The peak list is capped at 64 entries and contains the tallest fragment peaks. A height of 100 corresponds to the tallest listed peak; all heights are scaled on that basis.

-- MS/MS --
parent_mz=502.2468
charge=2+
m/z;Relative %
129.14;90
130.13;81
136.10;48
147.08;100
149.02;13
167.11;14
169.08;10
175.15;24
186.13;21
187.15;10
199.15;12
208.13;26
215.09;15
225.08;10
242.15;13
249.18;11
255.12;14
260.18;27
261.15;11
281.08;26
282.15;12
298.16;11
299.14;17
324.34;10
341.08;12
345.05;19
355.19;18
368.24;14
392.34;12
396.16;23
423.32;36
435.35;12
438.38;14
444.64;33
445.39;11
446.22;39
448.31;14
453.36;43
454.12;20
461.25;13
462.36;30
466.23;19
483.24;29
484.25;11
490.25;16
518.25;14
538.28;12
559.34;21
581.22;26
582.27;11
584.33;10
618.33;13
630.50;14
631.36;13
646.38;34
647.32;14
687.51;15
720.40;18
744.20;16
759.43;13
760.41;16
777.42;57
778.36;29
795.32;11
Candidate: KGS(ph)LDYLK (prob. 99%)
PTMs: phosphorylation on S3
Monoisotopic mass: 1002.4787 Da
Error: +0.3 ppm
Matched intensity: 50%
Taxon: Mus musculus
Neutral mass: 1002.479 Da
Residues the ladder does not order: S3-L4
Peaks accounted for: 129.14 y1-H2O; 136.10 imm(Y); 147.08 y1; 169.08 b2-NH3; 186.13 b2; 242.15 y2-H2O or b5-H3PO4^2; 255.12 b3-H3PO4; 260.18 y2; 368.24 b4-H3PO4; 423.32 y3; 438.38 y7^2; 453.36 prec-H3PO4^2; 466.23 b4; 483.24 b5-H3PO4; 484.25 b5-H3PO4 iso1; 538.28 y4; 581.22 b5; 582.27 b5 iso1; 646.38 b6-H3PO4; 647.32 b6-H3PO4 iso1; 720.40 y6-H3PO4; 744.20 b6; 759.43 b7-H3PO4; 777.42 y7-H3PO4; 778.36 y7-H3PO4 iso1

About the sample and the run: Taxonomy: Mus musculus. Note that the instrument was Orbitrap Fusion Lumos. Fragment m/z values are accurate only to about 0.5.